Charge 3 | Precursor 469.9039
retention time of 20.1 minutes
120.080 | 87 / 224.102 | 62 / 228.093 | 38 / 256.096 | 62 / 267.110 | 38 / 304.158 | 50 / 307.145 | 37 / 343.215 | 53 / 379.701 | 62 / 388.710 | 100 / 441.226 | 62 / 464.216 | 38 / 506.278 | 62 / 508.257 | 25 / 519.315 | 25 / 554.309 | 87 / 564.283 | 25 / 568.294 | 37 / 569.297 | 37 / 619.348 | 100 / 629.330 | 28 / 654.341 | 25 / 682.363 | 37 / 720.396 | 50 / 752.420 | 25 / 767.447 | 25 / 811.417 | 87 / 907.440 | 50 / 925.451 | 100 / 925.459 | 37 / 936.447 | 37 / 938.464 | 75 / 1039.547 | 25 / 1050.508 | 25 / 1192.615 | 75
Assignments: 304.158 [y2], 441.226 [y3], 554.309 [y4], 682.363 [y5], 811.417 [y6], 925.451 [y7], 568.294 [y9²⁺], 1192.615 [y10], 907.440 [y7-H2O], 256.096 [b3-NH3], 508.257 [internal-EQLH]
Proposed sequence: TNGPLNEQLHER (confidence 0.99)
Modifications: none | Chemical formula: C58H94N20O21 | Calculated mass: 1406.6902 Da | Explained intensity: 38% | Bond coverage: 8 of 11 | Protein match: Disulfide-bond oxidoreductase YghU (yghU, Q46845) | Protein's organism: Escherichia coli | Residues the ladder does not order: T1-N2, P4-L5, E11-R12

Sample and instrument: Protease for the digest: trypsin. MS/MS acquired on TripleTOF 5600.